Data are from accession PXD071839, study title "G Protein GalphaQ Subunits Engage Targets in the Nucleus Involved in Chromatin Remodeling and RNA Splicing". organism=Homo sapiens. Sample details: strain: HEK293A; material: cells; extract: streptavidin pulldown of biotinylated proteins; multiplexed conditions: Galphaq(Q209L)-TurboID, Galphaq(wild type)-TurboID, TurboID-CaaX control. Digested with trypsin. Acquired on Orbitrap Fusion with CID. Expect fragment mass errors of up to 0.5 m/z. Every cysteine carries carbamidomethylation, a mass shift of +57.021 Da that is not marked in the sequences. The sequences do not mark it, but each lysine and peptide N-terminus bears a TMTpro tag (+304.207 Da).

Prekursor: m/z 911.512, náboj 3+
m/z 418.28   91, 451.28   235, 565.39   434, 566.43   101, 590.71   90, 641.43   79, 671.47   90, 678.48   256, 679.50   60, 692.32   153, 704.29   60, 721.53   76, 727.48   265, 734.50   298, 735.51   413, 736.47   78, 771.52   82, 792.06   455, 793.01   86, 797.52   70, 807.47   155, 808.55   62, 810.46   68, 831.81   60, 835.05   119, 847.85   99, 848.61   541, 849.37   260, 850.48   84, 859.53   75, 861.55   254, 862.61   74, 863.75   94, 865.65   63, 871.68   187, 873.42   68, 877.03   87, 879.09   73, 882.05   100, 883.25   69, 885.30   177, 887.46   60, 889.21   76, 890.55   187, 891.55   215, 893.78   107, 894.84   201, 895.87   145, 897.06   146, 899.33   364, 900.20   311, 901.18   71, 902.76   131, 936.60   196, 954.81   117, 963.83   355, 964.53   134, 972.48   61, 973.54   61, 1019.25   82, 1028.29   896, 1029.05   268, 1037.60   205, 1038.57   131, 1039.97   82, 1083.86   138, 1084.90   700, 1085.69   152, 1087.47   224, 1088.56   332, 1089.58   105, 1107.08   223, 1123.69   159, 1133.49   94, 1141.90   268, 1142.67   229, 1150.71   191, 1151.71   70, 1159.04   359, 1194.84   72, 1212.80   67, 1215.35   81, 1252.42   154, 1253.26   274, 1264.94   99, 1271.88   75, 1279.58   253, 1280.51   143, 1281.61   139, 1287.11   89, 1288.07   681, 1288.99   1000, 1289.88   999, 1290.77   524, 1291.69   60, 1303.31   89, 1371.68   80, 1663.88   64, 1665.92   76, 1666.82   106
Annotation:
451.28  y1
565.39  y2
678.48  y3
807.47  y4
936.60  y5
1037.60  y6
1150.71  y7
1279.58  y8
1666.82  y12
641.43  b6++
727.48  b8++
792.06  b9++
848.61  b10++
899.33  b11++
963.83  b12++
1028.29  b13++
1084.90  b14++
1141.90  b15++
1019.25  b13-H2O++
566.43  y2 iso1
679.50  y3 iso1
808.55  y4 iso1
1038.57  y6 iso1
1151.71  y7 iso1
1280.51  y8 iso1
Call: AEKENTTAELTEEINK
Confidence in the match: near certain, 99%
Mods: only the fixed ones
Theoretical neutral mass: 2731.5061 Da
Explained intensity: 34%
Bonds covered: 10 of 15
Species: Homo sapiens
Residues whose order the peaks leave open: A1-E4, N5-T6, T7-A8